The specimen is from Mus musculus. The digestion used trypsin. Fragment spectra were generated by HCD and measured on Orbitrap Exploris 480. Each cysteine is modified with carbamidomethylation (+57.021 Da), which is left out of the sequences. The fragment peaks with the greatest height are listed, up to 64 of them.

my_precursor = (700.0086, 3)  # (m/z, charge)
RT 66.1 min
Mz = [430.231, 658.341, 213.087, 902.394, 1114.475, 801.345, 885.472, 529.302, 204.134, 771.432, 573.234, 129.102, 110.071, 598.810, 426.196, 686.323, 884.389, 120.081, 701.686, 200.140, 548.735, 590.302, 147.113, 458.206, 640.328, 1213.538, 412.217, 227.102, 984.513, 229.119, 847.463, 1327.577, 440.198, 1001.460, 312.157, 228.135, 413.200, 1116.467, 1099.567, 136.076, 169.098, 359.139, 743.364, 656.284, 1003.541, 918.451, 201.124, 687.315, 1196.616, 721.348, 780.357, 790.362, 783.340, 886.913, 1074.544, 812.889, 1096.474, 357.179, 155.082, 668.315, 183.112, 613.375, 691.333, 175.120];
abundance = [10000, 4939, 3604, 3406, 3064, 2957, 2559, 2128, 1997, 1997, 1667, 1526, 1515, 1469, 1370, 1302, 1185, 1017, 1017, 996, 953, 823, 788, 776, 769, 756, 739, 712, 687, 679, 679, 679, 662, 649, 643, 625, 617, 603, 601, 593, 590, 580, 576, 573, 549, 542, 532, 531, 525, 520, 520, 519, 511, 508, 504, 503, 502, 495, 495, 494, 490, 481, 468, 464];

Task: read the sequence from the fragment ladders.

Precursor m/z 700.0086 at 3+ works out to 2097.004 Da neutral mass.

y ladder, starting at 19.018 for water plus a proton, read from the C-terminus:
y1 147.113: +128.095 = K
y2 204.134: +57.021 = G
y4 430.231: +226.097 = perhaps E + P (order unknown)
y5 529.302: +99.071 = V
y6 658.341: +129.039 = E
y7 771.432: +113.091 = L/I
y8 885.472: +114.040 = N
y10 1099.567: +214.095 = perhaps D + V (order unknown)
y11 1196.616: +97.049 = P
Subtract the last y ion from the whole peptide (MH+): 901.40 = a stretch that the mass alone does not identify

The b ions, taken from the N-terminus, build up from a proton (1.007):
b(n) 359.139: +358.132 = a stretch that the mass alone does not identify
b(n) 458.206: +99.067 = V
b(n) 573.234: +115.028 = D
b(n) 686.323: +113.089 = L/I
b(n) 801.345: +115.022 = D
b(n) 902.394: +101.049 = T
b(n) 1114.475: +212.081 = perhaps D + P (order unknown)
b(n) 1213.538: +99.063 = V
b(n) 1327.577: +114.039 = N

Across the two ladders, b 1114.475 to the complement of y 1099.567: 115.02 = D

Combined: {358.132}VDLDTPDVNLEV{226.097}GK. These steps give only the mass of each gap. I and L are not distinguished.

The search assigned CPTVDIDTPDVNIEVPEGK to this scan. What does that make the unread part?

- C[Carbamidomethyl]PT: calculated 358.131, observed 358.132
- PE: calculated 226.095, observed 226.097
The peptide's calculated mass is 2096.994 Da.

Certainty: 98%
Peak annotations: 430.231 is y4, 658.341 is y6, 213.087 is PD internal, 902.394 is b8, 1114.475 is b10, 801.345 is b7, 885.472 is y8, 529.302 is y5, 204.134 is y2, 771.432 is y7, 573.234 is b5, 129.102 is y1-H2O, 598.810 is y11++, 426.196 is PDVN internal, 686.323 is b6, 884.389 is b8-H2O, 200.140 is NI-CO internal, 590.302 is y11-NH3++, 147.113 is y1, 458.206 is b4, 640.328 is y6-H2O, 1213.538 is b11, 412.217 is y4-H2O, 227.102 is PE internal, 229.119 is DI internal, 1327.577 is b12, 440.198 is b4-H2O, 312.157 is PDV internal, 228.135 is NI internal, 413.200 is y4-NH3, 1099.567 is y10, 359.139 is b3, 201.124 is TV internal, 1196.616 is y11, 783.340 is b7-H2O, 1096.474 is b10-H2O, 357.179 is NIE internal, 668.315 is b6-H2O, 183.112 is TV-H2O internal